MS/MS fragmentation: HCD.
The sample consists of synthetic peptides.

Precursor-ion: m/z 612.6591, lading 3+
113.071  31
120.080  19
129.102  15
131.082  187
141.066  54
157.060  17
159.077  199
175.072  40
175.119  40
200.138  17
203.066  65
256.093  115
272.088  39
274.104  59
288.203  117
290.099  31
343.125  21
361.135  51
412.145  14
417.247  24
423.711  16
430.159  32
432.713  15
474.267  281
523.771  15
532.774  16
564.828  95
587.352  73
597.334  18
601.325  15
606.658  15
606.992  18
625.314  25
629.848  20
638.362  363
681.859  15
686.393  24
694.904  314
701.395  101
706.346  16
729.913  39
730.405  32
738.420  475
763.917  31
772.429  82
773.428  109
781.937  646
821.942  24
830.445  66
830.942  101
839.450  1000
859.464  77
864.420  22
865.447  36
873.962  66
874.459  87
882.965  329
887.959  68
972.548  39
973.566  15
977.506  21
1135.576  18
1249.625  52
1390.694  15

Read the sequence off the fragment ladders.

The precursor is at m/z 612.6591, its charge is 3+, and its neutral mass is 1834.955 Da.

y ions, from the C-terminus, starting at water plus a proton (19.018):
y1 175.119: +156.101 = R
y2 288.203: +113.084 = L/I
y3 417.247: +129.044 = E
y4 474.267: +57.020 = G
y5 587.352: +113.085 = L/I
y6 701.395: +114.043 = N
y7 772.429: +71.034 = A
y8 859.464: +87.035 = S
y9 972.548: +113.084 = L/I
How far from the last y ion to MH+? 863.41 = a gap, not read here

b series read N-terminus first; origin at a proton (1.007):
b2 159.077: +158.070 = maybe A + S, or G + T; order not shown
b3 274.104: +115.027 = D
b4 361.135: +87.031 = S
b 864.420: +503.285 = a gap, not read here
b 977.506: +113.086 = L/I
b 1135.576: +158.070 = maybe A + S, or G + T; order not shown
b 1249.625: +114.049 = N

These singly charged ions give only part of the sequence: {158.070}DS{503.285}LSANLGELR. Mass does not tell L from I, so L stands for either.

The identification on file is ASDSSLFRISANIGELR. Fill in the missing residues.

AS weighs 158.069, for the gap of 158.070.
SLFR weighs 503.286, for the gap of 503.285.
Total: 1834.954 Da calculated, 1834.955 Da from the precursor.

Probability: 99%
Explained peaks: 120.080 -> imm(F), 131.082 -> a2, 141.066 -> b2-H2O, 157.060 -> internal SS-H2O, 159.077 -> b2, 175.072 -> internal SS, 175.119 -> y1, 203.066 -> internal SD, 256.093 -> b3-H2O, 272.088 -> internal SDS-H2O, 274.104 -> b3, 288.203 -> y2, 290.099 -> internal SDS, 343.125 -> b4-H2O, 361.135 -> b4, 417.247 -> y3, 423.711 -> b8-H2O^2+, 430.159 -> b5-H2O, 432.713 -> b8^2+, 474.267 -> y4, 523.771 -> b10-H2O^2+, 532.774 -> b10^2+, 564.828 -> y10^2+, 587.352 -> y5, 606.658 -> precursor-H2O^3+, 606.992 -> precursor-H2O^3+ M+1, 625.314 -> b12^2+, 629.848 -> y11-NH3^2+, 638.362 -> y11^2+, 681.859 -> b13^2+, 686.393 -> y12-NH3^2+, 694.904 -> y12^2+, 701.395 -> y6, 729.913 -> y13-NH3^2+, 738.420 -> y13^2+, 772.429 -> y7, 773.428 -> y14-NH3^2+, 781.937 -> y14^2+, 830.445 -> y15-H2O^2+, 830.942 -> y15-NH3^2+, 839.450 -> y15^2+, 859.464 -> y8, 864.420 -> b8, 873.962 -> y16-H2O^2+, 874.459 -> y16-NH3^2+, 882.965 -> y16^2+, 972.548 -> y9, 977.506 -> b9, 1135.576 -> b11, 1249.625 -> b12